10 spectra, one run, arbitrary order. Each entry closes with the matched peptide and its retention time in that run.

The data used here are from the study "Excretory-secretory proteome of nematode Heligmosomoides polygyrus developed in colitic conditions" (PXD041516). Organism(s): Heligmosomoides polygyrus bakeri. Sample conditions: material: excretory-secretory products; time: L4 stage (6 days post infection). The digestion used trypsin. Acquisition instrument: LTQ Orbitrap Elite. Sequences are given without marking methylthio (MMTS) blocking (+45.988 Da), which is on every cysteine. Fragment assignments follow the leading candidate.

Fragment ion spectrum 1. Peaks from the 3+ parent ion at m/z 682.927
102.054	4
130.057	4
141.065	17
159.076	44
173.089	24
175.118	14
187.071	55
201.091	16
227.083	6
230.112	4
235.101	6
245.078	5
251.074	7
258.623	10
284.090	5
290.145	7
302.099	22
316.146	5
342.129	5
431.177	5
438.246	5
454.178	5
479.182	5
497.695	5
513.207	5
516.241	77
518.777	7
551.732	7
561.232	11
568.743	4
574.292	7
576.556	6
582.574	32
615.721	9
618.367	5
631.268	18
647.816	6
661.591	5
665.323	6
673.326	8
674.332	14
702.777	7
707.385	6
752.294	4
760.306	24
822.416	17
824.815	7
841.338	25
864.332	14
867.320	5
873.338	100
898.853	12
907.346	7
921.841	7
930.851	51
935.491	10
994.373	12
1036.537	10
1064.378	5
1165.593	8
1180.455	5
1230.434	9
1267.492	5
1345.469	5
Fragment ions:
175.118,y_1 +R
290.145,y_2 +D
516.241,y_4 +PE
258.623,y_4²⁺
631.268,y_5 +D
760.306,y_6 +E
907.346,y_7 +M(+15.99)
454.178,y_7²⁺
994.373,y_8 +S
497.695,y_8²⁺
1180.455,y_9 +W
1267.492,y_10 +S
702.777,y_11²⁺ +H
824.815,y_13²⁺ +ED
873.338,y_14²⁺ +P
930.851,y_15²⁺ +D
187.071,b_2 +GE
302.099,b_3 +D
867.320,b_8
201.091,y_3-H2O²⁺
841.338,y_14-CH4SO²⁺
864.332,y_14-H2O²⁺
898.853,y_15-CH4SO²⁺
921.841,y_15-H2O²⁺
284.090,b_3-H2O
159.076,a_2
661.591,p-CH4SO³⁺
245.078,ED internal
342.129,EDP internal
752.294,PEDHSW internal
102.054,imm. E
Best hit: GEDPEDHSWSM(+15.99)EDPEDR
Est. probability: 99%
Also possible: none
Eluted at 51.3 min

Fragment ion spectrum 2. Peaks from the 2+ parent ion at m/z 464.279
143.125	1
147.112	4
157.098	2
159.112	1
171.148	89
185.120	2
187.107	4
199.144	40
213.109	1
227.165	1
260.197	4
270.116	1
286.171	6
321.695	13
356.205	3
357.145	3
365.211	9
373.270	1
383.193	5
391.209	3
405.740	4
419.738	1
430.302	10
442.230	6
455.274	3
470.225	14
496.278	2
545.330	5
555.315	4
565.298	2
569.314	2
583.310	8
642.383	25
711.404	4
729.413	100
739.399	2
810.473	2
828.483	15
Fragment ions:
147.112,y_1 +K
260.197,y_2 +I
430.302,y_4 +GL
545.330,y_5 +D
642.383,y_6 +P
321.695,y_6²⁺
729.413,y_7 +S
365.211,y_7²⁺
828.483,y_8 +V
199.144,b_2 +VV
711.404,y_7-H2O
356.205,y_7-H2O²⁺
810.473,y_8-H2O
405.740,y_8-H2O²⁺
171.148,a_2
455.274,p-H2O²⁺
159.112,VS-CO internal
187.107,VS internal
383.193,PDGL internal
496.278,PDGLI internal
Best hit: VVSPDGLIK
Est. probability: 99%
Also possible: none
Eluted at 69.6 min

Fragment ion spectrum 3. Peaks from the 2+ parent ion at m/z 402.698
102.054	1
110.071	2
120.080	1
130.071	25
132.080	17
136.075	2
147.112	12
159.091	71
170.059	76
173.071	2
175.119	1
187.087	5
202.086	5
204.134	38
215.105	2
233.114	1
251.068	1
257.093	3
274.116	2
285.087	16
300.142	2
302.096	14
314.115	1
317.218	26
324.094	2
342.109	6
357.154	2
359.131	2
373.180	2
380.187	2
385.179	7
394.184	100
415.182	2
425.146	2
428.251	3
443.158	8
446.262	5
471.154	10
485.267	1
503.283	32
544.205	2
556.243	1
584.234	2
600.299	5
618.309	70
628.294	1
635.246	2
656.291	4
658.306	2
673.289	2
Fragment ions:
147.112,y_1 +K
204.134,y_2 +G
317.218,y_3 +L
446.262,y_4 +E
503.283,y_5 +G
618.309,y_6 +D
359.131,b_3 +WDG
428.251,y_4-H2O
485.267,y_5-H2O
600.299,y_6-H2O
274.116,a_2
394.184,p-NH3²⁺
302.096,DGE internal
415.182,DGEL internal
102.054,imm. E
159.091,imm. W
Best hit: WDGELGK
Est. probability: 99%
Also possible: none
Eluted at 47.2 min

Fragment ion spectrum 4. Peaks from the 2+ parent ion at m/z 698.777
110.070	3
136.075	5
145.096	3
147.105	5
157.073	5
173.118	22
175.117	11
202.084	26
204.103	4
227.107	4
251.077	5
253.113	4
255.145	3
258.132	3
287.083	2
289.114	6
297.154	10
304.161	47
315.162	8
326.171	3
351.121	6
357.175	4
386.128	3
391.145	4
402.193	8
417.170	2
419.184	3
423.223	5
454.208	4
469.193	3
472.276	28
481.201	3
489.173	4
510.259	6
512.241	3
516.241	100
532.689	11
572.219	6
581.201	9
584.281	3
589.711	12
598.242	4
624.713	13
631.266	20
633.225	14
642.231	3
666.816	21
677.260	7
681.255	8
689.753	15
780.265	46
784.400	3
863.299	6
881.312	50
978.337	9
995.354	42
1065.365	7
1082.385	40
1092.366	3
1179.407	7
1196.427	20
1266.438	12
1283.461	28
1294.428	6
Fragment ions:
175.117,y_1 +R
304.161,y_2 +E
419.184,y_3 +D
631.266,y_5 +DP
780.265,y_6 +C
995.354,y_8 +NT
1082.385,y_9 +S
1196.427,y_10 +N
1283.461,y_11 +S
642.231,y_11²⁺
315.162,b_3 +ISN
402.193,b_4 +S
516.241,b_5 +N
881.312,b_8 +TCD
978.337,y_8-NH3
489.173,y_8-H2O²⁺
1065.365,y_9-NH3
532.689,y_9-H2O²⁺
1179.407,y_10-NH3
589.711,y_10-H2O²⁺
1266.438,y_11-NH3
633.225,y_11-H2O²⁺
297.154,b_3-H2O
863.299,b_8-H2O
289.114,SNS internal
417.170,NSNT internal
Best hit: ISNSNTCDPDER
Est. probability: 99%
Also possible: none
Eluted at 41.1 min

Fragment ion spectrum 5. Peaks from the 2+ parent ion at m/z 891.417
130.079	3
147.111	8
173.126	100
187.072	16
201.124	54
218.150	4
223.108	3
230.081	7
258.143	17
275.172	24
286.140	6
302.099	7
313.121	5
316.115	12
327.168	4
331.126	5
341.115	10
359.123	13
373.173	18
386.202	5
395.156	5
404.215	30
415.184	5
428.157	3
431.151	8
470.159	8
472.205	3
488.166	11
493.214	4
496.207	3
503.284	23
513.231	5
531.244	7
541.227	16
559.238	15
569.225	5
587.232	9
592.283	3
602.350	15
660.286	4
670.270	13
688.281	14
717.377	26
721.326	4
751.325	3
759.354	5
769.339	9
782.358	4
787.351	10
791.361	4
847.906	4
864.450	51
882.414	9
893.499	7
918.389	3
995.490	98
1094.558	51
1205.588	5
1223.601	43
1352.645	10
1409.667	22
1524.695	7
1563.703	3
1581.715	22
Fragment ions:
147.111,y_1 +K
218.150,y_2 +A
275.172,y_3 +G
404.215,y_4 +E
503.284,y_5 +V
602.350,y_6 +V
717.377,y_7 +D
864.450,y_8 +F
995.490,y_9 +M
1094.558,y_10 +V
1223.601,y_11 +E
1352.645,y_12 +E
1409.667,y_13 +G
1524.695,y_14 +D
1581.715,y_15 +G
791.361,y_15²⁺
847.906,y_16²⁺ +L
201.124,b_2 +SL
258.143,b_3 +G
373.173,b_4 +D
559.238,b_6 +GE
688.281,b_7 +E
787.351,b_8 +V
918.389,b_9 +M
386.202,y_4-H2O
1205.588,y_11-H2O
1563.703,y_15-H2O
782.358,y_15-H2O²⁺
541.227,b_6-H2O
670.270,b_7-H2O
769.339,b_8-H2O
531.244,a_6
660.286,a_7
759.354,a_8
882.414,p-H2O²⁺
187.072,GE internal
286.140,LGD internal
302.099,DGE internal
316.115,GEE internal
359.123,GDGE internal
415.184,GEEV internal
493.214,VMFD internal
Best hit: SLGDGEEVMFDVVEGAK
Est. probability: 99%
Also possible: none
Eluted at 125.0 min

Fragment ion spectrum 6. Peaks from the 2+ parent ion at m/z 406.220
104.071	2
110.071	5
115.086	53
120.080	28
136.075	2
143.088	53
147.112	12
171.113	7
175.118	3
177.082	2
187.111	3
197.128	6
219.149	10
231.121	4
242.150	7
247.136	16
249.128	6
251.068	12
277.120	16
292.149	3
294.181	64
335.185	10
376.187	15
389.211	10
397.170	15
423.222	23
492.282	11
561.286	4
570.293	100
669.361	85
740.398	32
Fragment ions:
147.112,y_1 +K
294.181,y_2 +F
423.222,y_3 +E
570.293,y_4 +F
669.361,y_5 +V
335.185,y_5²⁺
740.398,y_6 +A
242.150,b_3 +AAV
115.086,a_2
171.113,AV internal
277.120,FE internal
376.187,VFE internal
120.080,imm. F
Best hit: AAVFEFK
Est. probability: 99%
Also possible: none
Eluted at 84.6 min

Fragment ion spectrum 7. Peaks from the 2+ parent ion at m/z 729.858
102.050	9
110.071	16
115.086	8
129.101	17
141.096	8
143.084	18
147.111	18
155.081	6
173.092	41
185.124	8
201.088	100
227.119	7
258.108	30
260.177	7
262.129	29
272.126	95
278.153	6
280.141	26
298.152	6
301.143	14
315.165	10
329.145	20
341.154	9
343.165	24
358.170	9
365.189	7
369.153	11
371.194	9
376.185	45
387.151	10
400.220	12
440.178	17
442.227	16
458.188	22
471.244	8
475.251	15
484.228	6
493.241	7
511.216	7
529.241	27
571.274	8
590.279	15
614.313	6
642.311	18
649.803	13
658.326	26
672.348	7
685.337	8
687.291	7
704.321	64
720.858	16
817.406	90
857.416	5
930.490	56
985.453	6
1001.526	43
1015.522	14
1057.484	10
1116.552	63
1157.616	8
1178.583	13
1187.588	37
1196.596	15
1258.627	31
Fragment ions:
147.111,y_1 +K
376.185,y_3 +ND
475.251,y_4 +V
590.279,y_5 +D
704.321,y_6 +N
817.406,y_7 +I
930.490,y_8 +L
1001.526,y_9 +A
1116.552,y_10 +D
1187.588,y_11 +A
1258.627,y_12 +A
201.088,b_2 +AE
272.126,b_3 +A
343.165,b_4 +A
458.188,b_5 +D
642.311,b_7 +AL
129.101,y_1-H2O
358.170,y_3-H2O
687.291,y_6-NH3
685.337,y_13-H2O²⁺
440.178,b_5-H2O
511.216,b_6-H2O
173.092,a_2
315.165,a_4
614.313,a_7
720.858,p-H2O²⁺
258.108,AAD internal
329.145,NDV internal
371.194,ADAL internal
387.151,EAAD internal
442.227,INDV internal
Best hit: AEAADALINDVNDK
Est. probability: 99%
Also possible: none
Eluted at 79.6 min

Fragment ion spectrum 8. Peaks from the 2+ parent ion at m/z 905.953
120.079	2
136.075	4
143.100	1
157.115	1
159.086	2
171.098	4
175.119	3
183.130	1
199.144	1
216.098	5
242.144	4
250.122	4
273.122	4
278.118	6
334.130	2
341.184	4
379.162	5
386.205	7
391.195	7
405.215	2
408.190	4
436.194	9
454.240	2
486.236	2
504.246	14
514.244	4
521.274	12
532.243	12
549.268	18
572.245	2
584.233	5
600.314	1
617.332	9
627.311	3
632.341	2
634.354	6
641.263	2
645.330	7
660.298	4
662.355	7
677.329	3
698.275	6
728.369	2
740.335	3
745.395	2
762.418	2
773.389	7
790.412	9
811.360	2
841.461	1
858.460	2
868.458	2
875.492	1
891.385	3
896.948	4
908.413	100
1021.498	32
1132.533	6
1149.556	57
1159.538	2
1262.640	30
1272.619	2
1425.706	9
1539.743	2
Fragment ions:
175.119,y_1 +R
584.233,y_4 +CPY
698.275,y_5 +N
811.360,y_6 +I
908.413,y_7 +P
1021.498,y_8 +L
1149.556,y_9 +Q
1262.640,y_10 +I
1425.706,y_11 +Y
1539.743,y_12 +N
386.205,b_4
549.268,b_5 +Y
662.355,b_6 +I
790.412,b_7 +Q
891.385,y_7-NH3
1132.533,y_9-NH3
532.243,b_5-NH3
645.330,b_6-NH3
773.389,b_7-NH3
521.274,a_5
634.354,a_6
762.418,a_7
896.948,p-H2O²⁺
216.098,TN internal
273.122,GTN internal
379.162,TNY internal
391.195,NYI internal
405.215,YIQ internal
136.075,imm. Y
Best hit: LGTNYIQLPINCPYR
Est. probability: 99%
Also possible: none
Eluted at 133.4 min

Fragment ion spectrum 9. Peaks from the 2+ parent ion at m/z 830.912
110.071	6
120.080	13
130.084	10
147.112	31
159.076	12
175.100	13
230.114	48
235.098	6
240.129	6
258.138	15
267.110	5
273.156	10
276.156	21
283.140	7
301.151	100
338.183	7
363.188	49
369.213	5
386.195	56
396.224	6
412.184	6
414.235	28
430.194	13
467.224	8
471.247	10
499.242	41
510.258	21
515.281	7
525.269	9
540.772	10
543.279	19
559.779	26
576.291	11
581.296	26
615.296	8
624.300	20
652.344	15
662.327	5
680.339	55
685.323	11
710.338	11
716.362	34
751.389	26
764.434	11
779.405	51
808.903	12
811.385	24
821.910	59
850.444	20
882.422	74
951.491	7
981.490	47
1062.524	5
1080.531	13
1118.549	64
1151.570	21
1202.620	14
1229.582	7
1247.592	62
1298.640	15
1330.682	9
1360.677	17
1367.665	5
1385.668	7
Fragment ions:
147.112,y_1 +K
276.156,y_2 +E
363.188,y_3 +S
510.258,y_4 +F
581.296,y_5 +A
710.338,y_6 +E
811.385,y_7 +T
882.422,y_8 +A
981.490,y_9 +V
1118.549,y_10 +H
559.779,y_10²⁺
1247.592,y_11 +E
624.300,y_11²⁺
1360.677,y_12 +I
716.362,y_13²⁺ +A
159.076,b_2 +TG
230.114,b_3 +A
301.151,b_4 +A
414.235,b_5 +I
543.279,b_6 +E
680.339,b_7 +H
779.405,b_8 +V
850.444,b_9 +A
951.491,b_10 +T
1080.531,b_11 +E
540.772,b_11²⁺
1151.570,b_12 +A
576.291,b_12²⁺
1298.640,b_13 +F
1385.668,b_14 +S
1229.582,y_11-H2O
615.296,y_11-H2O²⁺
283.140,b_4-H2O
396.224,b_5-H2O
525.269,b_6-H2O
662.327,b_7-H2O
1062.524,b_11-H2O
1367.665,b_14-H2O
273.156,a_4
515.281,a_6
652.344,a_7
821.910,p-H2O²⁺
267.110,EH internal
110.071,imm. H
120.080,imm. F
Best hit: TGAAIEHVATEAFSEK
Est. probability: 99%
Also possible: none
Eluted at 86.8 min

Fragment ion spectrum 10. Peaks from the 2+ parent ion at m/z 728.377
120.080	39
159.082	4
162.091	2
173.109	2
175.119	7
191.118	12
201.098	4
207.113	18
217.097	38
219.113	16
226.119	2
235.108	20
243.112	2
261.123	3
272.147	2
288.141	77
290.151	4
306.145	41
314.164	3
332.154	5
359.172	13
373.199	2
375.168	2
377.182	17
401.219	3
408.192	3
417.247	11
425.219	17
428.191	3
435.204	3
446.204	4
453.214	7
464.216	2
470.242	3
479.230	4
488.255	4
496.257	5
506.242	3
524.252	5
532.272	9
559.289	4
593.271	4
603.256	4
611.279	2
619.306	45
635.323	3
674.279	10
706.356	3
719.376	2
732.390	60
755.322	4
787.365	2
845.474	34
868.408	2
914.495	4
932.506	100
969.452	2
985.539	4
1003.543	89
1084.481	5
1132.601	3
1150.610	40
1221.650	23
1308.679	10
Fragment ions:
175.119,y_1 +R
417.247,y_3 +EL
532.272,y_4 +D
619.306,y_5 +S
732.390,y_6 +L
845.474,y_7 +L
932.506,y_8 +S
1003.543,y_9 +A
1150.610,y_10 +F
1221.650,y_11 +A
1308.679,y_12 +S
235.108,b_2 +FS
306.145,b_3 +A
453.214,b_4 +F
524.252,b_5 +A
611.279,b_6 +S
914.495,y_8-H2O
985.539,y_9-H2O
1132.601,y_10-H2O
217.097,b_2-H2O
435.204,b_4-H2O
506.242,b_5-H2O
593.271,b_6-H2O
706.356,b_7-H2O
207.113,a_2
425.219,a_4
496.257,a_5
719.376,p-H2O²⁺
191.118,AF-CO internal
219.113,AF internal
290.151,AFA internal
377.182,SAFA internal
120.080,imm. F
Best hit: FSAFASLLSDELR
Est. probability: 99%
Also possible: none
Eluted at 138.1 min